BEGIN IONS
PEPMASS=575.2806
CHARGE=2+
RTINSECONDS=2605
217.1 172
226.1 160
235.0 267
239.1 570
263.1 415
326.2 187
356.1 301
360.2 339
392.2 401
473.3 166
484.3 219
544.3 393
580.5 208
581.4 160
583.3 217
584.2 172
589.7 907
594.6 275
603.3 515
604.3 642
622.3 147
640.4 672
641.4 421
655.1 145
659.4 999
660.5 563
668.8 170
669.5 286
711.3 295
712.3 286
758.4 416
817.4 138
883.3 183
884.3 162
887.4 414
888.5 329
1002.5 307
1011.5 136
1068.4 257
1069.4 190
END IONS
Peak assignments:
360.2: y_4
473.3: y_5 +I
544.3: y_6 +A
659.4: y_7 +D
758.4: y_8 +V
887.4: y_9 +E
1002.5: y_10 +D
263.1: b_2 +FD
392.2: b_3 +E
235.0: a_2
660.5: y_7 M+1
Rank 1: FDEVDAIGGAR
Posterior probability: 99%
Modified residues: none
Chemical formula: C49H76N14O18
Theoretical neutral mass: 1148.5462 Da
Precursor error: +0.4 ppm
Explained intensity: 35%
Backbone bonds with an ion: 7 of 10
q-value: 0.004
From protein: 26S proteasome regulatory subunit 7 homolog A (RPT1A, Q9SSB5)
Residues: 267-277
Observed mass: 1148.547 Da
Cleavage: one end was not made by the enzyme
Residues whose order the peaks leave open: G8-R11

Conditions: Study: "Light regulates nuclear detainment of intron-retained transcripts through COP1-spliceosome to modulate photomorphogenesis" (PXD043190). Source organism: Arabidopsis thaliana. Digestion: trypsin. Spectra from Orbitrap Fusion, fragmentation method HCD. Fragment tolerance: 0.5 m/z.